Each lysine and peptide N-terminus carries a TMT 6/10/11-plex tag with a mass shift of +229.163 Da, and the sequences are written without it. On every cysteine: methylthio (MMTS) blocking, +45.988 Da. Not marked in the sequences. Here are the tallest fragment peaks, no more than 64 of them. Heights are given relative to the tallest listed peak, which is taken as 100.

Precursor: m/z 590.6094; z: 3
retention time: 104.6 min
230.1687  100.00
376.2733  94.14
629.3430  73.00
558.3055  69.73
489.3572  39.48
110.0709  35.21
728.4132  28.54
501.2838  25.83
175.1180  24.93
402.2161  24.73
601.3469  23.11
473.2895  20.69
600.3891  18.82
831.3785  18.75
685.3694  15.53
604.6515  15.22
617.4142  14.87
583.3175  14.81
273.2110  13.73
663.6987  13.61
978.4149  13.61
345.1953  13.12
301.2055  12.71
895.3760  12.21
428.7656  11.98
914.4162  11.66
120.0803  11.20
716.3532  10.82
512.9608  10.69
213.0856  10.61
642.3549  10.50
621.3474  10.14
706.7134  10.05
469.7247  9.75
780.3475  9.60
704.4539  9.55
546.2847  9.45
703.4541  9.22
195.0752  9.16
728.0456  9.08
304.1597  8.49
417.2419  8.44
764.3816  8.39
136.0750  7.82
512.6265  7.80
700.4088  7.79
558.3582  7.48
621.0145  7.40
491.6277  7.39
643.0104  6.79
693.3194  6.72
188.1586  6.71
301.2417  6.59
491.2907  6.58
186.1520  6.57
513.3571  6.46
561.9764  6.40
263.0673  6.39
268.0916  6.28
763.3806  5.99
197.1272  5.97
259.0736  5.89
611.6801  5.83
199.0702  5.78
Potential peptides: {"DGVGAVM(+15.99)DSM(+15.99)ELER": 0.99}
Mass error: -6.2 ppm | Intensity explained: 47% | Bonds covered: 13 of 13 | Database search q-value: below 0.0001 | Order not fixed by the main ion series: none
Peak labels: 175.1180 y1, 230.1687 whole tag, 304.1597 y2, 345.1953 b1, 402.2161 b2, 417.2419 y3, 473.2895 a3, 501.2838 b3, 546.2847 y4, 558.3055 b4, 601.3469 a5, 629.3430 b5, 693.3194 y5, 716.3532 y6-CH4SO, 728.4132 b6, 780.3475 y6, 831.3785 y7-CH4SO, 895.3760 y7, 978.4149 y8-CH4SO

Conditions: The study covers Mus musculus and Rattus norvegicus. The sample was digested using trypsin. Instrument: Q Exactive HF.